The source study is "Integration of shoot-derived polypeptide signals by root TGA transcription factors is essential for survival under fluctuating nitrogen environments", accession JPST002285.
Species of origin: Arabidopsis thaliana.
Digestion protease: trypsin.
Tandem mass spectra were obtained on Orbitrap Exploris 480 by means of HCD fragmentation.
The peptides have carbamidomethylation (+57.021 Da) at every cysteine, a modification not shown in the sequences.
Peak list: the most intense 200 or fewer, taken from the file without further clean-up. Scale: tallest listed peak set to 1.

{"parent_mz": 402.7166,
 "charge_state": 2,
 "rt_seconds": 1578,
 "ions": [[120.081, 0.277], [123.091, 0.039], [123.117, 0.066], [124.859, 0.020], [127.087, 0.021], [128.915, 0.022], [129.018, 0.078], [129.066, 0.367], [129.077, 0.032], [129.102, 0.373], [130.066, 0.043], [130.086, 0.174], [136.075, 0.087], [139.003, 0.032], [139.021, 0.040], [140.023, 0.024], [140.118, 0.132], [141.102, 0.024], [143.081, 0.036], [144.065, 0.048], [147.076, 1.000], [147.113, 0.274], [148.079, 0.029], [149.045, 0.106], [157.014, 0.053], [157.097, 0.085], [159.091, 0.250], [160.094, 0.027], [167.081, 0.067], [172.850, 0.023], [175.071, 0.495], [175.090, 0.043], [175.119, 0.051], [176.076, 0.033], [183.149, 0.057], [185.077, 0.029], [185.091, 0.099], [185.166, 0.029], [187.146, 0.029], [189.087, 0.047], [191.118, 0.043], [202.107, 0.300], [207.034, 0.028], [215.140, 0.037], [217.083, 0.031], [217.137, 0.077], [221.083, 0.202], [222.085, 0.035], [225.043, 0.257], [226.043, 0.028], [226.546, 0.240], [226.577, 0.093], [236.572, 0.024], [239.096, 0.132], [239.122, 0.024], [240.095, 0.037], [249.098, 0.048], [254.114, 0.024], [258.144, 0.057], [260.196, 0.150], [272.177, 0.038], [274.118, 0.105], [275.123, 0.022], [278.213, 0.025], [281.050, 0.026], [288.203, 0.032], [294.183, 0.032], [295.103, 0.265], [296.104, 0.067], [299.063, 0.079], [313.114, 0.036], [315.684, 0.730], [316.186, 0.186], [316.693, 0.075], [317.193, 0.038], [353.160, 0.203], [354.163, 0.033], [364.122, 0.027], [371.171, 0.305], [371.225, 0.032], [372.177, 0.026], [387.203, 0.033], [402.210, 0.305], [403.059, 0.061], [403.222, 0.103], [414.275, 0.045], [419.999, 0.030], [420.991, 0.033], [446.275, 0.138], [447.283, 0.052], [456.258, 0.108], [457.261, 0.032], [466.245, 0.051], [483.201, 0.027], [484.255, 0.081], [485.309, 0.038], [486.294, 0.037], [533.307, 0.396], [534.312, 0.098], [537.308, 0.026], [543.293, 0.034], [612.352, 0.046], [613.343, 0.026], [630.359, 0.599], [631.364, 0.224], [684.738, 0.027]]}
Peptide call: SSPSWLK
Conf.: 0.98
Modifications: none | Formula: C37H57N9O11 | Monoisotopic mass: 803.4178 Da | Error: +1.1 ppm | Bonds covered: 5 of 6 | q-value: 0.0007 | Order taken from the database: none
Explained peaks:
m/z 129.102: y1-H2O
m/z 130.086: y1-NH3
m/z 147.076: a2
m/z 147.113: y1
m/z 148.079: a2 isotope
m/z 157.097: int SP-CO
m/z 159.091: imm(W)
m/z 160.094: imm(W) isotope
m/z 167.081: int SP-H2O
m/z 175.071: b2
m/z 176.076: b2 isotope
m/z 185.091: int SP
m/z 254.114: b3-H2O
m/z 260.196: y2
m/z 274.118: int SW
m/z 275.123: int SW isotope
m/z 315.684: y5 2+
m/z 316.186: y5 2+ isotope
m/z 353.160: int PSW-H2O
m/z 354.163: int PSW-H2O isotope
m/z 371.171: int PSW
m/z 372.177: int PSW isotope
m/z 387.203: int SWL
m/z 446.275: y3
m/z 447.283: y3 isotope
m/z 484.255: int PSWL
m/z 533.307: y4
m/z 534.312: y4 isotope
m/z 612.352: y5-H2O
m/z 630.359: y5
m/z 631.364: y5 isotope